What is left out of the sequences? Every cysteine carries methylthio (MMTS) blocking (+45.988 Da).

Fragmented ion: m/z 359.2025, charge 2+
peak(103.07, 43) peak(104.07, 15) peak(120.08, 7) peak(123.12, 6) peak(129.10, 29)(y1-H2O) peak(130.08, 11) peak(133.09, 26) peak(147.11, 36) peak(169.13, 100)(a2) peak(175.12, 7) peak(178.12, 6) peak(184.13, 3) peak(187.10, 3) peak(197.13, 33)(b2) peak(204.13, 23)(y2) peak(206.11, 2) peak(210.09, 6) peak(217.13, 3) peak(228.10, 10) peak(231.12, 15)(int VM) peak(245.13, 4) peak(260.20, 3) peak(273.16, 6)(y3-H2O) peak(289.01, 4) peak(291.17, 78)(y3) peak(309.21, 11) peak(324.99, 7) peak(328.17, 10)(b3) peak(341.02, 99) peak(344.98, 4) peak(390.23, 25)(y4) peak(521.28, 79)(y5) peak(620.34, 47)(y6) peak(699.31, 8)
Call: PVMVSGK, 99%
Theoretical neutral mass: 716.3891 Da
Intensity explained: 58%
Bonds covered: 5 of 6
From protein: IgGFc-binding protein (EOD39_19001, A0A444UZH9)
Order not fixed by the main ion series: G6-K7

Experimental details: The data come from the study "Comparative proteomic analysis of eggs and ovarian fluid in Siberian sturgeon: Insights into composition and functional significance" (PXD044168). Species of origin: Acipenser baerii. Enzyme: trypsin. The spectra were recorded on Orbitrap Exploris 480.